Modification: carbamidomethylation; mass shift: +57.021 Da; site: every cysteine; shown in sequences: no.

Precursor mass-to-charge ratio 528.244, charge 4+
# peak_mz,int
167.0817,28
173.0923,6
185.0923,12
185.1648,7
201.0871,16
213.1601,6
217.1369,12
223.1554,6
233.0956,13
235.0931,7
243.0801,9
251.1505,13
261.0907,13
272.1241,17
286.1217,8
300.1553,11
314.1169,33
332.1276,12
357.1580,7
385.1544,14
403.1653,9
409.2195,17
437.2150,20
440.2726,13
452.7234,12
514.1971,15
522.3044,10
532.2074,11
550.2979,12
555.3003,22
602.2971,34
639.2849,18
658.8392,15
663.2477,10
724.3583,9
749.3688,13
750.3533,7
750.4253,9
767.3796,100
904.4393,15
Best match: EMAAEMMIGELHPDDRHK
Confidence: confident
Other candidates: none
Chemical formula: C87H140N26O29S3; Calculated monoisotopic mass: 2108.9442 Da; Intensity explained: 75%; Bonds covered: 11 of 17; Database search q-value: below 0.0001; Source protein: Cytochrome b5 (cyb5a, A0A8C4NQ54); Protein positions: 76-93; Measured neutral mass: 2108.947 Da; Order not shown by the fragments: E1-M2, G9-L11, P13-D14, R16-K18
Fragment matches:
440.27: y3
555.30: y4
767.38: y6
904.44: y7
452.72: y7^2
602.30: y10^2
658.84: y11^2
724.36: y12^2
261.09: b2
332.13: b3
403.17: b4
532.21: b5
663.25: b6
749.37: y6-18
750.35: y6-17
243.08: b2-18
314.12: b3-18
385.15: b4-18
514.20: b5-18
233.10: a2
173.09: internal AE-28
201.09: internal AE
223.16: internal LH-28
251.15: internal LH
272.12: internal AAE
300.16: internal IGE
437.22: internal GELH

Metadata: Biological source: Dicentrarchus labrax. Enzymatic digestion was performed using trypsin. Instrument used: Q Exactive.